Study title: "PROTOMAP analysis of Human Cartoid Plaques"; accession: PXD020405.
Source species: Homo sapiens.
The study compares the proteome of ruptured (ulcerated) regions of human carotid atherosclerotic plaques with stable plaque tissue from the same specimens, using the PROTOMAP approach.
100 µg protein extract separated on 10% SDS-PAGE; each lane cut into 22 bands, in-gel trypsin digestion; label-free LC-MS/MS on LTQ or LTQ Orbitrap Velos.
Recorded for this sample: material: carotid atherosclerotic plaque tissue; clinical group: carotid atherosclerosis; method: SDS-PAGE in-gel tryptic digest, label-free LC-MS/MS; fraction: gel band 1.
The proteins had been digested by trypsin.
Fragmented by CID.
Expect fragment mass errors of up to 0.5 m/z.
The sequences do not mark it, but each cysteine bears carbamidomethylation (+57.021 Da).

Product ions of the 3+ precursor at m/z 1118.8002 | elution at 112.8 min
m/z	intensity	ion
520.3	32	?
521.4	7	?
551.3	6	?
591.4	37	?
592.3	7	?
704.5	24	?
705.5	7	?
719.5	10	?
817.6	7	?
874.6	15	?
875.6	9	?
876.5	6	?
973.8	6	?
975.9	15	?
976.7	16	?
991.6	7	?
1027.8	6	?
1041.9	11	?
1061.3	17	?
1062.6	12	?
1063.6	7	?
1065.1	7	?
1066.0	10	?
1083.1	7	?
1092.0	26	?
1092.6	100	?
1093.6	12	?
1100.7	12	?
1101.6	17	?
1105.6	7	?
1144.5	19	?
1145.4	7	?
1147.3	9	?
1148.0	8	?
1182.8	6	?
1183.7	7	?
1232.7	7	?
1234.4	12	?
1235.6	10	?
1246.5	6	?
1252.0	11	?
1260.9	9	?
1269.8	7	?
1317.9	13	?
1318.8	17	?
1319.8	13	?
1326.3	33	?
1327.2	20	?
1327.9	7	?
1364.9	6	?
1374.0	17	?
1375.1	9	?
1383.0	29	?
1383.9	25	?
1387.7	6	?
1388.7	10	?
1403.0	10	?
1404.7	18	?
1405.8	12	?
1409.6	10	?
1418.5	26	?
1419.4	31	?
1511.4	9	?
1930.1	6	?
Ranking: unidentified